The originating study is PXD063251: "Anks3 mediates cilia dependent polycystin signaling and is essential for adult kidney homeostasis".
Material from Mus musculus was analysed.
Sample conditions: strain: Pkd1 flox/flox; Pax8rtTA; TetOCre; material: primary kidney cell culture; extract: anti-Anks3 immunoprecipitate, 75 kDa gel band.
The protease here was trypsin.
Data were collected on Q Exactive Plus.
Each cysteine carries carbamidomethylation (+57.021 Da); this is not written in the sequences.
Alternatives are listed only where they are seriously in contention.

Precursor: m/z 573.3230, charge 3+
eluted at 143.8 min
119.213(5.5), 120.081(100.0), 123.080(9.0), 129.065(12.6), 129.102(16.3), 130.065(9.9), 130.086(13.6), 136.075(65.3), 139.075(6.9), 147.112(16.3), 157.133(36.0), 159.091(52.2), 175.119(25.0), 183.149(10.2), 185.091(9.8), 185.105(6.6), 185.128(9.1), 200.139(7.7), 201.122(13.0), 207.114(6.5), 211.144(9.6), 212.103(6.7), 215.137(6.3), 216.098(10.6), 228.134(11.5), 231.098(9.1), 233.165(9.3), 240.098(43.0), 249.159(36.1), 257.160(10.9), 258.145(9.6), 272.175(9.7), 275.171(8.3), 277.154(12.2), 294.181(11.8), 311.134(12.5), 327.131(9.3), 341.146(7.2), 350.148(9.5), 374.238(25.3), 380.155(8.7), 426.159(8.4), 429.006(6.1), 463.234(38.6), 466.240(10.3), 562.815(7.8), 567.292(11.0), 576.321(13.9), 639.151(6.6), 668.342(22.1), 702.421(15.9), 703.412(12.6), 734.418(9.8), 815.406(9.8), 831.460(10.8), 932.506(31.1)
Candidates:
1) IYWLPLTESQIVQK [almost certain, 99%]
Modifications: none
Chemical formula: C82H128N18O22
Theoretical neutral mass: 1716.9451 Da
Precursor mass error: +1.2 ppm
Share of listed intensity explained: 42%
Bond coverage: 9 of 13
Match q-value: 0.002
From protein: Apoptotic chromatin condensation inducer in the nucleus (Acin1, Q9JIX8)
Protein positions: 1223-1236
Precursor neutral mass: 1716.947 Da
Peptide ends: one end was not made by the enzyme
Residues the ladder does not order: I1-Y2, P5-L6, S9-I11
Identified fragments: y1+ (147.112), y2+ (275.171), y3+ (374.238), y6+ (702.421), y7+ (831.460), y8+ (932.506), b2+ (277.154), b3+ (463.234), b4+ (576.321), y1-H2O+ (129.102), y1-NH3+ (130.086), y2-H2O+ (257.160), y2-NH3+ (258.145), y10-H2O++ (562.815), a2+ (249.159), imm Y (136.075), imm W (159.091)